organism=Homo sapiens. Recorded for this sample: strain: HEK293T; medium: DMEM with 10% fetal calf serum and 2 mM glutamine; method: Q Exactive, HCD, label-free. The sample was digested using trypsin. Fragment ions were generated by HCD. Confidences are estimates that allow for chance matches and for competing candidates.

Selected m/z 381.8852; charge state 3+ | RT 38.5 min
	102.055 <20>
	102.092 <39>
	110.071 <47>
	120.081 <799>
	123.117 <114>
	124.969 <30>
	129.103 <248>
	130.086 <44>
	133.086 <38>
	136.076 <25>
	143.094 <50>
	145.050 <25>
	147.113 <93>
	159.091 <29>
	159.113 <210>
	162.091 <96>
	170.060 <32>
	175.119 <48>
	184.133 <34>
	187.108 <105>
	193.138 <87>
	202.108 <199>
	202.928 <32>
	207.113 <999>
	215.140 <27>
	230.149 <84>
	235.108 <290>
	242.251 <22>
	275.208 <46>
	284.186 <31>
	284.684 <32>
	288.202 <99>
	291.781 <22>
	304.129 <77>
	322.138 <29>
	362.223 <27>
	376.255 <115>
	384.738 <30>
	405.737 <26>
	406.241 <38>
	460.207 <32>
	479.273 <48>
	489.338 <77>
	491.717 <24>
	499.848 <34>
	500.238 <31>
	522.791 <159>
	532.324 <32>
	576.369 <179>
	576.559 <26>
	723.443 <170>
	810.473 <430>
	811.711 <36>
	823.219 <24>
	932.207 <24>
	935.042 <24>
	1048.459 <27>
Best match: VSFSFSLTKK - 0.99
Molecular formula: C54H86N12O15
Theoretical neutral mass: 1142.6336 Da
Error: +0.2 ppm
Intensity explained: 74%
Source protein: Histone-lysine N-methyltransferase SETD2 (SETD2, Q9BYW2)
Location: 73-82
Species: Homo sapiens
Explained peaks:
- Imm-F, 120.081
- y1-H2O, 129.103
- y1-NH3, 130.086
- y1, 147.113
- a2, 159.113
- b2, 187.108
- int. SF-CO, 207.113
- int. LT, 215.140
- int. TK, 230.149
- int. SF, 235.108
- y2, 275.208
- int. SFS-H2O, 304.129
- int. SFS, 322.138
- y6^2+, 362.223
- y3, 376.255
- y7^2+, 405.737
- y8^2+, 479.273
- y4, 489.338
- y9^2+, 522.791
- y5, 576.369
- y6, 723.443
- y7, 810.473